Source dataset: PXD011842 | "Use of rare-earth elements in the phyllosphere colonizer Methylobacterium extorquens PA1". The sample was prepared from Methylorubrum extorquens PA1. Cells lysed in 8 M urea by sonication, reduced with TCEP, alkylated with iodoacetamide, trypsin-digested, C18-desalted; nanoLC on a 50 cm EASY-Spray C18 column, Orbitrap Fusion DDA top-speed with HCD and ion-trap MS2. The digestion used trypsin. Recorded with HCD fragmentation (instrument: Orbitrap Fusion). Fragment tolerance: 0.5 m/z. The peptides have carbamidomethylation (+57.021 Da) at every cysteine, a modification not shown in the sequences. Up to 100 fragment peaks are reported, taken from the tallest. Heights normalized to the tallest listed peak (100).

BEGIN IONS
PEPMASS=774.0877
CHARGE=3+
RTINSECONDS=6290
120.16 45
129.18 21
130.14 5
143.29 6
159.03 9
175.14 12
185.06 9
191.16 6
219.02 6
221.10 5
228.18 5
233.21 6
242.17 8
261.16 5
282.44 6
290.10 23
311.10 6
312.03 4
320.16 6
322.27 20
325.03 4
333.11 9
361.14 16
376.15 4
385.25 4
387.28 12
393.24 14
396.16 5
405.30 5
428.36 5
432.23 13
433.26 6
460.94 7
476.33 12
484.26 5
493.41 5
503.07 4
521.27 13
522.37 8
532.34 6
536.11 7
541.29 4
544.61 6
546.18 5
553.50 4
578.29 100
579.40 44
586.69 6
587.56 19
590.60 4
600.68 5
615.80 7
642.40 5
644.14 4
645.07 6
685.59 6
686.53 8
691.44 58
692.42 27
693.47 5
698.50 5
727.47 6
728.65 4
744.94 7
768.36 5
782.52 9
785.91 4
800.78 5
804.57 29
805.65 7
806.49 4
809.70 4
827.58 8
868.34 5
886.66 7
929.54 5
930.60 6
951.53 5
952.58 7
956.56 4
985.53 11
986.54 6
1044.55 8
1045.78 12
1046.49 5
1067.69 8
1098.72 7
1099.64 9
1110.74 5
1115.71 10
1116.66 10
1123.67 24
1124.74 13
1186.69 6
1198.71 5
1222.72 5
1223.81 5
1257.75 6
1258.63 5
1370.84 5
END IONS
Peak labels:
* 578.29 = y5
* 691.44 = y6
* 120.16 = imm(F)
* 579.40 = y5+i
* 804.57 = y7
* 692.42 = y6+i
* 1123.67 = y10
* 322.27 = y2
* 393.24 = y3
* 1124.74 = y10+i
* 521.27 = y4
* 175.14 = y1
* 476.33 = y8²⁺
* 985.53 = b9
* 159.03 = imm(W)
* 242.17 = b2
* 805.65 = y7+i
* 1098.72 = b10
* 986.54 = b9+i
* 951.53 = y8
* 428.36 = b3
* 1222.72 = y11
Possible sequences:
#1 IKWGNEASVLVGDFLLGQAFR (99%)
Precursor mass error: +1.6 ppm; Bond coverage: 13 of 20; Measured neutral mass: 2319.241 Da